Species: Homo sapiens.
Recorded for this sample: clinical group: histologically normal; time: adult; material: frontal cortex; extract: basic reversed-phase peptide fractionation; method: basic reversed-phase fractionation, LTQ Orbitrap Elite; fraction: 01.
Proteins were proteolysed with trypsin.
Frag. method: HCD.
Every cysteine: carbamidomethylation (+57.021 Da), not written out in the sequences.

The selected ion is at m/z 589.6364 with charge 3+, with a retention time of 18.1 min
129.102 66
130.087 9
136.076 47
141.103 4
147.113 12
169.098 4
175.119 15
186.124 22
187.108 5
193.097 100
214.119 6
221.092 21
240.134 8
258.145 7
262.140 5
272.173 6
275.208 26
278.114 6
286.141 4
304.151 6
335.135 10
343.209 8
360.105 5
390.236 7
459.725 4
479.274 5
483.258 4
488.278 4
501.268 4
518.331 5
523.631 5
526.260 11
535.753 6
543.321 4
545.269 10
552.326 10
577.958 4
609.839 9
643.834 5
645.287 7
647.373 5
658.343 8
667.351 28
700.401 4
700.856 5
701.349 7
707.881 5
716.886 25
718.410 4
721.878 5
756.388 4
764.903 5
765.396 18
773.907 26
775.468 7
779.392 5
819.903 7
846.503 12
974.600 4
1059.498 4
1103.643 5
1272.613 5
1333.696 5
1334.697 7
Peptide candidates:
1. GYNVN(+0.98)DEKAKEKDKK [99%]
Elemental formula: C75H123N21O28 | Error: +1.5 ppm | Precursor neutral mass: 1765.887 Da | Residues the ladder does not order: G1-Y2
Peak labels: y1-H2O+ = 129.102; y1-NH3+ = 130.087; imm. Y = 136.076; y1+ = 147.113; int NV-CO = 186.124; y3-NH3++ = 187.108; a2+ = 193.097; int NV = 214.119; b2+ = 221.092; int EK-H2O = 240.134; int EK = 258.145; y2+ = 275.208; int YN = 278.114; b3+ = 335.135; int N(+0.98)DE = 360.105; y3+ = 390.236; int KEKD = 501.268; y4+ = 518.331; y9-H2O++ = 543.321; y9++ = 552.326; y10++ = 609.839; y5+ = 647.373; y11-H2O++ = 658.343; y11++ = 667.351; y12-H2O++ = 707.881; y12++ = 716.886; y13-H2O++ = 764.903; y13-NH3++ = 765.396; y13++ = 773.907; y6+ = 775.468; y7+ = 846.503; y8+ = 974.600; y9+ = 1103.643; y11+ = 1333.696; y11+ isotope = 1334.697